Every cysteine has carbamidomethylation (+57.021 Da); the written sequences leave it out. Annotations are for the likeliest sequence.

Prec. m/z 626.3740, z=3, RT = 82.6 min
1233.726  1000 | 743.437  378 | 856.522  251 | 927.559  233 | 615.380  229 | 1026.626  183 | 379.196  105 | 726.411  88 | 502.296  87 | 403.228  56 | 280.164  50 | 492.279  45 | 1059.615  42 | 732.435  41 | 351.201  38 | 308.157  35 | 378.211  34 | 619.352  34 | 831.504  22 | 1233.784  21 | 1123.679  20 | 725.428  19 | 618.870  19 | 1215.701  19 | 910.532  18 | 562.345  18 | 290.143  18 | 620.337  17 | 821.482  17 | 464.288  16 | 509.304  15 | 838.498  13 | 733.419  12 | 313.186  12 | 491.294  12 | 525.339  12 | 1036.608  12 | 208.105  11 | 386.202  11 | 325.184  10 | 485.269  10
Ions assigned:
290.143	y2 +DR
403.228	y3 +L
502.296	y4 +V
615.380	y5 +L
743.437	y6 +Q
856.522	y7 +L
927.559	y8 +A
1026.626	y9 +V
1123.679	y10 +P
562.345	y10 2+
386.202	y3-NH3
485.269	y4-NH3
725.428	y6-H2O
726.411	y6-NH3
910.532	y8-NH3
313.186	int(ALQ)
509.304	int(PVALQ)
Possible identities:
1. KEPKLASPVALQLVLDR - 99%
Elemental formula: C85H149N23O24; Error: -7.7 ppm; Cleavages seen: 9 of 16; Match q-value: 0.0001; Neutral mass: 1876.100 Da

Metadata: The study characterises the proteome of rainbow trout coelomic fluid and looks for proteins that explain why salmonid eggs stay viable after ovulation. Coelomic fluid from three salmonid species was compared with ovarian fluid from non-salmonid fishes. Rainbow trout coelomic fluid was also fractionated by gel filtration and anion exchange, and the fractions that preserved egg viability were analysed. Proteolysis: trypsin. Tandem mass spectra were obtained on timsTOF Pro.